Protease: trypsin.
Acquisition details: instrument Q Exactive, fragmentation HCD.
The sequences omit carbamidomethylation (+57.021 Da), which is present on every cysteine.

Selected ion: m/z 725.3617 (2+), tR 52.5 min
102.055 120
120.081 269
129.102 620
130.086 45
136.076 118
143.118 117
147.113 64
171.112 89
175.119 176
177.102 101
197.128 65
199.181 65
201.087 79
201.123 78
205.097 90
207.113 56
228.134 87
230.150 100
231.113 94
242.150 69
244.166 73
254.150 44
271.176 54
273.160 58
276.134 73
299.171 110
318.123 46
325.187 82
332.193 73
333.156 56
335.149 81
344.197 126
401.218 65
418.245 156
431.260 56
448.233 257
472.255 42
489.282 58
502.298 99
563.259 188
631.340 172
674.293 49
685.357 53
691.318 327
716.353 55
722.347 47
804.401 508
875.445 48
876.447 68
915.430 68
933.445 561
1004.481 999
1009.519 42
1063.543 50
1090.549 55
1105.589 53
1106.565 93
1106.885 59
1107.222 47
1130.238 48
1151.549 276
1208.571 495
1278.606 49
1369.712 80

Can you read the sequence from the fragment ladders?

The neutral mass of the precursor (m/z 725.3617, 2+) is 1448.709 Da.

y series | from C-terminus | start H2O + H+ (19.018):
y1 175.119: +156.101 = R
y2 335.149: +160.030 = C(+57.02)
y3 448.233: +113.084 = L/I
y4 563.259: +115.026 = D
y5 691.318: +128.059 = Q
y6 804.401: +113.083 = L/I
y7 933.445: +129.044 = E
y8 1004.481: +71.036 = A
y9 1151.549: +147.068 = F
y10 1208.571: +57.022 = G
Final y -> MH+: 241.15 = a gap consistent with L/I + Q

In the b series, reading runs from the N-terminus and begins at a proton (1.007):
b? 242.150: +241.143 = a gap consistent with L/I + Q
b? 299.171: +57.021 = G

That gives [gap 241.143]GFAELQDLCR; these steps do not settle the rest. L stands for leucine or isoleucine, which have the same mass.

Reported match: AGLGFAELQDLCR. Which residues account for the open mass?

AGL accounts for the 241.143 gap (calc. 241.143).
Its calculated mass is 1448.708 Da, and the precursor gives 1448.709.

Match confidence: 0.99
Explained peaks: 102.055: imm E, 120.081: imm F, 143.118: GL-CO internal, 171.112: GL internal, 175.119: y1, 177.102: GF-CO internal, 201.087: AE internal, 205.097: GF internal, 228.134: GLG internal, 242.150: b3, 271.176: a4, 276.134: GFA internal, 299.171: b4, 318.123: y2-NH3, 335.149: y2, 448.233: y3, 563.259: y4, 674.293: y5-NH3, 691.318: y5, 716.353: prec-H2O(2+), 804.401: y6, 915.430: y7-H2O, 933.445: y7, 1004.481: y8, 1151.549: y9, 1208.571: y10